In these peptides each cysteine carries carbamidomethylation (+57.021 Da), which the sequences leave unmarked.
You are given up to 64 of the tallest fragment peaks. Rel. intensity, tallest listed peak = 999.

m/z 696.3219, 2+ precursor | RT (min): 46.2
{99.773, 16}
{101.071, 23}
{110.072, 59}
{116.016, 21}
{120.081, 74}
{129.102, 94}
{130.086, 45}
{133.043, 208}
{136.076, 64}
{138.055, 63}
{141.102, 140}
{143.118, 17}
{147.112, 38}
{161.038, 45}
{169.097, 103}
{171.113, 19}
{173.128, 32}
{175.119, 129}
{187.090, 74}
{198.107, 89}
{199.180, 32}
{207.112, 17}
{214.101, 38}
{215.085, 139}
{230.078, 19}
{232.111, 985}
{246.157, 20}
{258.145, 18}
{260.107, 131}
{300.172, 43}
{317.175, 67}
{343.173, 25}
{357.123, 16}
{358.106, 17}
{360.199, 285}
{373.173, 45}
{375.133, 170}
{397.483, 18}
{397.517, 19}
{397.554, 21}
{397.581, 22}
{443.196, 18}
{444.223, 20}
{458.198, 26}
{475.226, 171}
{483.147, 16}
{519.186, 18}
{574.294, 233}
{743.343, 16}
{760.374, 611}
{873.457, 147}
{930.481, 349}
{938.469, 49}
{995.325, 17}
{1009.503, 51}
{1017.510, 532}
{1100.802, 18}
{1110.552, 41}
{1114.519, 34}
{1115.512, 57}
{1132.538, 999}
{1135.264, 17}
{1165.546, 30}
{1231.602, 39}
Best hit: CVDSGLWVDNAR, probability 99%
Mods: only the fixed ones; Formula: C58H90N18O20S; Calculated monoisotopic mass: 1390.6299 Da; Mass error: -0.5 ppm; Cleavages seen: 11 of 11; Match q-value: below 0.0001; From protein: Hsp90 chaperone protein kinase-targeting subunit (G4LZY4); Neutral mass: 1390.629 Da
Matched peaks: 133.043 [a1], 143.118 [internal GL-CO], 171.113 [internal GL], 175.119 [y1], 230.078 [internal DN], 232.111 [a2], 246.157 [y2], 258.145 [internal SGL], 260.107 [b2], 300.172 [internal LW], 343.173 [y3-NH3], 357.123 [b3-H2O], 360.199 [y3], 373.173 [internal DSGL], 375.133 [b3], 444.223 [internal SGLW], 458.198 [y4-NH3], 475.226 [y4], 519.186 [b5], 574.294 [y5], 743.343 [y6-NH3], 760.374 [y6], 873.457 [y7], 930.481 [y8], 1017.510 [y9], 1114.519 [y10-H2O], 1115.512 [y10-NH3], 1132.538 [y10], 1231.602 [y11]

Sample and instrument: The sample was prepared from Schistosoma mansoni. Experimental condition: material: esophageal fragment; time: adult, 45 days after mouse infection. The enzyme used for digestion was trypsin.